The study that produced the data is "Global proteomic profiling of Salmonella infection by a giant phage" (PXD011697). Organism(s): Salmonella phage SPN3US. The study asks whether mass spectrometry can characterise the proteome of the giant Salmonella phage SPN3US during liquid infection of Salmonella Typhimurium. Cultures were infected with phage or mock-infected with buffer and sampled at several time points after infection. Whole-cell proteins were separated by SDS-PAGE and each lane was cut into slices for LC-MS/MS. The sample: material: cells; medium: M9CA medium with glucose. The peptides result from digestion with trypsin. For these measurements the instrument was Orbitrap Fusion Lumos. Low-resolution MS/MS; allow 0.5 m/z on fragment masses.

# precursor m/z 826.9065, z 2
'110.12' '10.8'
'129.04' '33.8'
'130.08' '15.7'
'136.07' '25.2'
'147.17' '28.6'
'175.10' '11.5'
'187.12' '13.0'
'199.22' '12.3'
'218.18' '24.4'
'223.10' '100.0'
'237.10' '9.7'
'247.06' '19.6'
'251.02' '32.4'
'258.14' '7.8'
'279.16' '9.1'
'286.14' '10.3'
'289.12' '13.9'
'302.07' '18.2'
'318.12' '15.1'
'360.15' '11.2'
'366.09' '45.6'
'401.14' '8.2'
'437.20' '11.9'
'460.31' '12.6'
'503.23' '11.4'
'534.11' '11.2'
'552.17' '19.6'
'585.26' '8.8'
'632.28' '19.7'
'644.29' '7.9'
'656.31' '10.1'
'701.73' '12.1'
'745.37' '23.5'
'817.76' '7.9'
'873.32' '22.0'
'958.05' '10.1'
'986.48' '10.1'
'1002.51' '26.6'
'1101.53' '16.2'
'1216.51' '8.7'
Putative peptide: SYDADVEKLEE(me)AAAK
Certainty: moderate
Runners-up: SYDADVEKLE(me)EAAAK (very low)
From protein: Uncharacterized protein (SPN3US_0053, G5DEE6) | Residues: 346-360 | Species: Salmonella phage | Observed mass: 1651.798 Da
Marked peaks for the first candidate: 223.10 a2, 366.09 b3, 129.04 y1-H2O, 251.02 b2, 147.17 y1, 1002.51 y9, 136.07 Imm-Y, 218.18 y2, 745.37 y7, 873.32 y8, 632.28 y6, 552.17 b5, 1101.53 y10, 289.12 y3, 701.73 y13++, 437.20 b4 or y8++, 503.23 y5, 534.11 b5-H2O, 360.15 y4, 1216.51 y11, 644.29 y12++, 817.76 precursor-H2O++